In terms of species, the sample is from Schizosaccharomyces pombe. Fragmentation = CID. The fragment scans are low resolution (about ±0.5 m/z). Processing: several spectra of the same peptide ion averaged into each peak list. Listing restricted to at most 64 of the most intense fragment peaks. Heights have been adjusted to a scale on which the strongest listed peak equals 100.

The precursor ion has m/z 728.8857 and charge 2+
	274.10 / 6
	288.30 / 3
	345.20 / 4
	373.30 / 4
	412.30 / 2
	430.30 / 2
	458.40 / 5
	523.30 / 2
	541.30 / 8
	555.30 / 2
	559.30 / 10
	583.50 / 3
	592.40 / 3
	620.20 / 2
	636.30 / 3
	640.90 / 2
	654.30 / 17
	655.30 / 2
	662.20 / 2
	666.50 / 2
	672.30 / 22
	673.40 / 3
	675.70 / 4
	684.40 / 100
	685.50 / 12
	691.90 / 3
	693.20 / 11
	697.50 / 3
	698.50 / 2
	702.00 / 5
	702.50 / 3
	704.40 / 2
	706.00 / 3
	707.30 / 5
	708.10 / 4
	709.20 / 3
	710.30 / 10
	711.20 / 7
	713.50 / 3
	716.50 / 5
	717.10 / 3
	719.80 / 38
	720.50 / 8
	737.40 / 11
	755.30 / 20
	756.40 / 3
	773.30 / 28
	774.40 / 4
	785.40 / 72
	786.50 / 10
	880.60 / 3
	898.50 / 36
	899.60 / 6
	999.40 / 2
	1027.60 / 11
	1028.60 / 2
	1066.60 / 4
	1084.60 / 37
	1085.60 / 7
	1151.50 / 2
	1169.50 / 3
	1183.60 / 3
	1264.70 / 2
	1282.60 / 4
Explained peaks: {"288.30": "y2+", "458.40": "y4+", "684.40": "y6+", "785.40": "y7+", "898.50": "y8+", "1027.60": "y9+", "1084.60": "y10+", "1183.60": "y11+", "592.40": "y11++", "274.10": "b3+", "373.30": "b4+", "430.30": "b5+", "559.30": "b6+", "672.30": "b7+", "773.30": "b8+", "999.40": "b10+", "1169.50": "b12+", "1282.60": "b13+", "880.60": "y8-H2O+", "1066.60": "y10-H2O+", "412.30": "b5-H2O+", "541.30": "b6-H2O+", "654.30": "b7-H2O+", "755.30": "b8-H2O+", "1151.50": "b12-H2O+", "1264.70": "b13-H2O+", "345.20": "a4+", "719.80": "parent-H2O++", "655.30": "b7-H2O+ isotope", "673.40": "b7+ isotope", "685.50": "y6+ isotope", "756.40": "b8-H2O+ isotope", "774.40": "b8+ isotope", "786.50": "y7+ isotope", "899.60": "y8+ isotope", "1028.60": "y9+ isotope", "1085.60": "y10+ isotope"}
Peptide matches: {"TGDVGELTPEGLLR": "near certain, 99%"}
PTMs: none; Matched intensity: 81%; Bond coverage: 9 of 13; Protein: Long-chain-fatty-acid--CoA ligase 1 (lcf1, O60135)